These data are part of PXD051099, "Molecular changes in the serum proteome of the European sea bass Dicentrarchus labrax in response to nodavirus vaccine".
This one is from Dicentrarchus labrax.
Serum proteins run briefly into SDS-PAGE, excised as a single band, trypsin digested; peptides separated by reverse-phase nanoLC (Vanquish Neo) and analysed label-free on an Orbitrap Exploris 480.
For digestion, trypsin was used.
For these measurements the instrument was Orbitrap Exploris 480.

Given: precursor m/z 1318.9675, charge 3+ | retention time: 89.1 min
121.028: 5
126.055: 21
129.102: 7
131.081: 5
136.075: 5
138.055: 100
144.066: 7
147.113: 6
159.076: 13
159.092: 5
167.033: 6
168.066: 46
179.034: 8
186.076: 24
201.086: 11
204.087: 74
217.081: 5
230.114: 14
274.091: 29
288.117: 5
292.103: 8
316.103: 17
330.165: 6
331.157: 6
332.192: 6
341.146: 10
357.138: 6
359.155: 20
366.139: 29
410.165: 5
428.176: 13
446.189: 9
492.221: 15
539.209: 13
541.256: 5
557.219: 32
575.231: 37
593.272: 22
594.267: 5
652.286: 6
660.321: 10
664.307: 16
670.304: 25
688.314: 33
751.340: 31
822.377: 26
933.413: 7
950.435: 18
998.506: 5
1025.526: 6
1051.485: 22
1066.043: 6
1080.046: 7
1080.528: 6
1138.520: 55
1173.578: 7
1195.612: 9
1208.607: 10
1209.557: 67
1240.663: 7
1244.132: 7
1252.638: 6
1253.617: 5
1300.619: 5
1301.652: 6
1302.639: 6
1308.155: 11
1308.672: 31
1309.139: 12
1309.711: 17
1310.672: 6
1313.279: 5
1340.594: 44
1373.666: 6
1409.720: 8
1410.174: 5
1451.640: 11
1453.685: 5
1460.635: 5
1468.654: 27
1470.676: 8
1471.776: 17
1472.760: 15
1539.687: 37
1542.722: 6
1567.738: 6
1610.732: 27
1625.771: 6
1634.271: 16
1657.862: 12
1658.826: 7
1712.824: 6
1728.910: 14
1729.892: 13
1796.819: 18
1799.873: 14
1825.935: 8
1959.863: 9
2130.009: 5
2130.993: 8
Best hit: SAAESELPENEKKDALLGLYWAAQMASTQASATC(cam)NAK
Probability correct: 0.99
Molecular formula: C168H268N46O60S2
Calculated mass: 3953.8775 Da
Organism: Dicentrarchus labrax
Order not shown by the fragments: S1-A2, P8-L16, G18-L19, N35-A36
Peak labels:
| m/z | ion |
|---|---|
| 147.113 | y1 |
| 332.192 | y3 |
| 492.221 | y4 |
| 593.272 | y5 |
| 664.307 | y6 |
| 751.340 | y7 |
| 822.377 | y8 |
| 950.435 | y9 |
| 1051.485 | y10 |
| 1138.520 | y11 |
| 1209.557 | y12 |
| 1340.594 | y13 |
| 1468.654 | y14 |
| 1539.687 | y15 |
| 1610.732 | y16 |
| 1796.819 | y17 |
| 1959.863 | y18 |
| 1634.271 | y30²⁺ |
| 159.076 | b2 |
| 230.114 | b3 |
| 359.155 | b4 |
| 446.189 | b5 |
| 575.231 | b6 |
| 688.314 | b7 |
| 1712.824 | b16 |
| 1825.935 | b17 |
| 998.506 | b19²⁺ |
| 1080.046 | b20²⁺ |
| 1208.607 | b22²⁺ |
| 1244.132 | b23²⁺ |
| 1308.155 | b24²⁺ |
| 1373.666 | b25²⁺ |
| 129.102 | y1-H2O |
| 933.413 | y9-NH3 |
| 1451.640 | y14-NH3 |
| 1625.771 | y30-NH3²⁺ |
| 341.146 | b4-H2O |
| 428.176 | b5-H2O |
| 557.219 | b6-H2O |
| 670.304 | b7-H2O |
| 131.081 | a2 |
| 660.321 | a7 |
| 1313.279 | p-NH3³⁺ |
| 201.086 | AE internal |
| 217.081 | ES internal |
| 288.117 | AES internal |
| 330.165 | SEL internal |
| 136.075 | immonium Y |
| 159.092 | immonium W |